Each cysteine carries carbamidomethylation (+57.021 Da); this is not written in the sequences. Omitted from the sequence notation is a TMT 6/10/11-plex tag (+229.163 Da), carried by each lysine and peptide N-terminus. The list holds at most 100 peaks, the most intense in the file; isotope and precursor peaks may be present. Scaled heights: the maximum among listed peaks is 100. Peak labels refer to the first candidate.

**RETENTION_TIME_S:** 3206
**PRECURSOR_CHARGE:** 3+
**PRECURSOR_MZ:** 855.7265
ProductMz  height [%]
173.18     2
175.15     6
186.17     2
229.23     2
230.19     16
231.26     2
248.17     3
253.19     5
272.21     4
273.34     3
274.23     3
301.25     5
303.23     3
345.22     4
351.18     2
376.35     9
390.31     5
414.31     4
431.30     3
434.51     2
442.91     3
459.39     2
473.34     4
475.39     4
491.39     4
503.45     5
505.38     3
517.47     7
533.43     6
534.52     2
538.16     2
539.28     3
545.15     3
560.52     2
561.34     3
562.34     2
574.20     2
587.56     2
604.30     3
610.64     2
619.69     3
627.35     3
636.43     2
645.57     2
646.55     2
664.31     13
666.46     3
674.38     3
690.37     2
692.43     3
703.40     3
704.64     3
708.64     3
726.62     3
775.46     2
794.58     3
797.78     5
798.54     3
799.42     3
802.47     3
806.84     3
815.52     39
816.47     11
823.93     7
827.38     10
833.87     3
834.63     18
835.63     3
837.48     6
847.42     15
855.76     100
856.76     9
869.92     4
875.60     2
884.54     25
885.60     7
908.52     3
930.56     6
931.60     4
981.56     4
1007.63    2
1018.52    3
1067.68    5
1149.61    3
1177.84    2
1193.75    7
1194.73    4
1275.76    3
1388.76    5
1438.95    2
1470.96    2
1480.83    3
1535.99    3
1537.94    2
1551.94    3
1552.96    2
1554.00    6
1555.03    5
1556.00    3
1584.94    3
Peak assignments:
ion	m/z
y8	815.52
b6	884.54
b4	664.31
y8 iso1	816.47
b5	827.38
b6 iso1	885.60
b3	533.43
y1	175.15
y9	930.56
y13	1388.76
b1	345.22
y17++	869.92
b7	981.56
y9 iso1	931.60
y12++	666.46
b6++	442.91
y3	303.23
y15	1584.94
a3	505.38
b12-H2O	1480.83
y5	560.52
a4	636.43
Sequences that fit:
1. DGMMYGPPVGTYHDPSAQEAGR - 99%
Modifications: only the fixed ones | Molecular formula: C107[13C]4H166N29[15N]O36S2 | Theoretical neutral mass: 2564.1627 Da | Organism: Homo sapiens

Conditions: The analysed material came from Homo sapiens. The sample was digested using trypsin. Fragmentation by HCD; spectra measured on Orbitrap Fusion. Expect fragment mass errors of up to 0.5 m/z.